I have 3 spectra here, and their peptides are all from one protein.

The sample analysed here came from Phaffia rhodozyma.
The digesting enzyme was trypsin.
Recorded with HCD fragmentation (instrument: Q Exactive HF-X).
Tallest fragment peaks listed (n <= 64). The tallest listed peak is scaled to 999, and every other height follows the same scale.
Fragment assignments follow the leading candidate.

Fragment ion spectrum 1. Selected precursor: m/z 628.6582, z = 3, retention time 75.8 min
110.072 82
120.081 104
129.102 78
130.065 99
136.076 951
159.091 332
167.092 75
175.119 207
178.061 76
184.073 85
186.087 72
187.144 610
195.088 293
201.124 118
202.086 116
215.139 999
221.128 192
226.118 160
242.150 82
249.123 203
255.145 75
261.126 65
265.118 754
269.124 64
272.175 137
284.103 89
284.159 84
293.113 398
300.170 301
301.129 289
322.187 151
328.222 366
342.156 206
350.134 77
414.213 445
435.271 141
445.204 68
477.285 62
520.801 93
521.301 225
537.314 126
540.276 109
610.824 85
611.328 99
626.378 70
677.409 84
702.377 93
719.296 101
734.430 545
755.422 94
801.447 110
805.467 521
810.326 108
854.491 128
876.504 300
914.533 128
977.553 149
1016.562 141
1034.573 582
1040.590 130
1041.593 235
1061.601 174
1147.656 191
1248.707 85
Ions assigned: y1 at 175.12, y2 at 322.19, y3 at 435.27, y4 at 677.41, y5 at 734.43, y6 at 805.47, y7 at 876.50, y8 at 977.55, y9 at 1034.57, y10 at 1147.66, y11 at 1248.71, b2 at 293.11, b3 at 350.13, y9-H2O at 1016.56, b7-H2O at 719.30, a2 at 265.12, int(NA) at 186.09, int(TL-CO) at 187.14, int(TL) at 215.14, imm. F at 120.08, imm. Y at 136.08
Proposed peptide: YEGTNATLGTAAGK[+114.0429]LFR
Confidence: near certain

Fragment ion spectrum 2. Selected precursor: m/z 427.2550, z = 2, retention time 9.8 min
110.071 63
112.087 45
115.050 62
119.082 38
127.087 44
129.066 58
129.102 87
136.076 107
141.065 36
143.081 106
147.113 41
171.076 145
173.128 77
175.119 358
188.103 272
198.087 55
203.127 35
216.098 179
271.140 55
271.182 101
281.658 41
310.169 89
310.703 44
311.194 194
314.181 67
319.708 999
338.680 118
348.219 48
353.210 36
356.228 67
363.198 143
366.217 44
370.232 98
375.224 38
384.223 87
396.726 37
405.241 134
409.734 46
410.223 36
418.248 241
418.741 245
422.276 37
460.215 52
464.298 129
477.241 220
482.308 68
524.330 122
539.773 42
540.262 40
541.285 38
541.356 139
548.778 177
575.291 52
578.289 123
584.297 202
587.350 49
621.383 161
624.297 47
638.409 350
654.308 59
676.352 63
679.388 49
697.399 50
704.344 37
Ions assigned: y1 at 175.12, y4 at 541.36, y4^2+ at 271.18, y5 at 638.41, y5^2+ at 319.71, y6^2+ at 370.23, b2 at 216.10, b6 at 679.39, y4-NH3 at 524.33, y5-NH3 at 621.38, y5-NH3^2+ at 311.19, b2-H2O at 198.09, a2 at 188.10, precursor-H2O^2+ at 418.25, precursor-NH3^2+ at 418.74, int(PPLR) at 464.30, imm. R-NH3 at 112.09
Proposed peptide: NTPPLRR
Confidence: very likely

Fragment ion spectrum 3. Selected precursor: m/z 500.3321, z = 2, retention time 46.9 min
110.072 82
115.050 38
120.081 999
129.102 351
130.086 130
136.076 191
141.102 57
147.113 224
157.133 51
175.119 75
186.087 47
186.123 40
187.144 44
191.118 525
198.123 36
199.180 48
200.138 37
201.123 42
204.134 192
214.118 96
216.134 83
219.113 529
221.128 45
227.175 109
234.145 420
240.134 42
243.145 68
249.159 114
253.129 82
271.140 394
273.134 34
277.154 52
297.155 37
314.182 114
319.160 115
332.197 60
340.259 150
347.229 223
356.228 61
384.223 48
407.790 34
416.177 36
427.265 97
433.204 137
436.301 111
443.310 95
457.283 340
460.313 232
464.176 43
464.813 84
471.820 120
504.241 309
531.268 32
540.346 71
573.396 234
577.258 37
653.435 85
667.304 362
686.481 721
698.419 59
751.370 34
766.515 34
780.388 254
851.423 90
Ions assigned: y1 at 147.11, y2 at 234.15, y3 at 347.23, y4 at 460.31, y5 at 573.40, y6 at 686.48, y7^2+ at 464.81, b2 at 314.18, b3 at 427.27, b4 at 540.35, b5 at 653.44, b6 at 766.52, y1-H2O at 129.10, y1-NH3 at 130.09, y2-H2O at 216.13, b2-NH3 at 297.16, int(LIL) at 340.26
Proposed peptide: AK[+114.0429]LILLSK
Confidence: near certain
Probably co-isolated: FALYANDGK/2 at m/z 499.75, with y2 at 204.13, b2 at 219.11, y3 at 319.16, b3 at 332.20, y4 at 433.20, y5 at 504.24, y6 at 667.30, y7 at 780.39, y8 at 851.42

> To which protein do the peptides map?
60s ribosomal protein l30 (A0A0F7SJ26).

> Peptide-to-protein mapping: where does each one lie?
AKLILLSK (51-58), NTPPLRR (59-65), YEGTNATLGTAAGKLFR (82-98).

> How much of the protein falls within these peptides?
In residues: 32 of 121, or 26%.